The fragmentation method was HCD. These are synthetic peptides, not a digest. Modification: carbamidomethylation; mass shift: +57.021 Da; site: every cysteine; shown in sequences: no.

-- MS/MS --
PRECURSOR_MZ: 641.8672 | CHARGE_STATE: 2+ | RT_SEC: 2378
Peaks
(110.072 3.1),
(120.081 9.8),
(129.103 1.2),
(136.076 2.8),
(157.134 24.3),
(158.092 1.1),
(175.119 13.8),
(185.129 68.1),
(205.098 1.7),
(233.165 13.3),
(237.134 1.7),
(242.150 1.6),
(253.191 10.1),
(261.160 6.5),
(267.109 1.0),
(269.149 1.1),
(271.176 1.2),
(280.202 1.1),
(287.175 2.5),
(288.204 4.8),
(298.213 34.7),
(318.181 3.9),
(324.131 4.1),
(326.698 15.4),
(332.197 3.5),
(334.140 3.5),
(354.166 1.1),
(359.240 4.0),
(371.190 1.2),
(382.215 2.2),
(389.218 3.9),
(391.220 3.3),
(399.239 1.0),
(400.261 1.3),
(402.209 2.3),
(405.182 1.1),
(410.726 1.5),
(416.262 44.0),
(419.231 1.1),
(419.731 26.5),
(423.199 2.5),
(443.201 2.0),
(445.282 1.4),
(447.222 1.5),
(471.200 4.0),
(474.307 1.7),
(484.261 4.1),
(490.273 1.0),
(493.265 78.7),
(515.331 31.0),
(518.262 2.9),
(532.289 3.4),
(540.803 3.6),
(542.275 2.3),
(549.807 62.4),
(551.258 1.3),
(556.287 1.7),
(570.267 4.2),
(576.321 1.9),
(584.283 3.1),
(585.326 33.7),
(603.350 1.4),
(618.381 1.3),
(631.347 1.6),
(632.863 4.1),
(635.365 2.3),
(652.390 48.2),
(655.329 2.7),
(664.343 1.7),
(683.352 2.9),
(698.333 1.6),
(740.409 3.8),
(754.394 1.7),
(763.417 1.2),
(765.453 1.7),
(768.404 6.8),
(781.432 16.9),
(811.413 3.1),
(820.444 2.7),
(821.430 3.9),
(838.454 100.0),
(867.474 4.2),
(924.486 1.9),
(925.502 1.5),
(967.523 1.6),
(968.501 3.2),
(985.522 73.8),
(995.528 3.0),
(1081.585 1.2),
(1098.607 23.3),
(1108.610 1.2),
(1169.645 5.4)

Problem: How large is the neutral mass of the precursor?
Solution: The value is 1281.720 Da, the product of (m/z − 1.00728) and 2.

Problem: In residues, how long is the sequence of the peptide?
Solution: 12 residues in total.

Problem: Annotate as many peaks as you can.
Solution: immonium H (110.07) | immonium F (120.08) | a2 (157.13) | y1-NH3 (158.09) | y1 (175.12) | b2 (185.13) | FG internal (205.10) | LF-CO internal (233.17) | HV internal (237.13) | GAL internal (242.15) | LF internal (261.16) | EH internal (267.11) | y2-NH3 (271.18) | b3-H2O (280.20) | y2 (288.20) | b3 (298.21) | y6-NH3(2+) (318.18) | GEH internal (324.13) | y6(2+) (326.70) | ALF internal (332.20) | FGE internal (334.14) | y3 (359.24) | y7-H2O(2+) (382.22) | ALFG internal (389.22) | y7(2+) (391.22) | y4-NH3 (399.24) | y8-H2O(2+) (410.73) | y4 (416.26) | y8(2+) (419.73) | GEHV internal (423.20) | b4 (445.28) | LFGE internal (447.22) | FGEH internal (471.20) | y9-H2O(2+) (484.26) | y9(2+) (493.27) | y5 (515.33) | y10-H2O(2+) (540.80) | y10(2+) (549.81) | y11-H2O(2+) (576.32) | y11(2+) (585.33) | a6 (603.35) | b6 (631.35) | p-H2O(2+) (632.86) | y6-NH3 (635.37) | y6 (652.39) | a7 (740.41) | y7-H2O (763.42) | b7 (768.40) | y7 (781.43) | y8-H2O (820.44) | y8-NH3 (821.43) | y8 (838.45) | b8 (867.47) | b9 (924.49) | y9-NH3 (968.50) | y9 (985.52) | b10 (995.53) | y10-NH3 (1081.59) | y10 (1098.61) | b11 (1108.61) | y11 (1169.65)

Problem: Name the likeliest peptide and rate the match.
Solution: LALFGEHVGALR (prob. 99%)

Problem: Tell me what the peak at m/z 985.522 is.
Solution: The signal at m/z 985.522 corresponds to y9, namely the last 9 residues (FGEHVGALR), charge 1+.

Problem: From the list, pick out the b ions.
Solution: b2, b3, b4, b6, b7, b8, b9, b10 and b11.

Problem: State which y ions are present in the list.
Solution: y1, y2, y3, y4, y5, y6, y7, y8, y9, y10 and y11.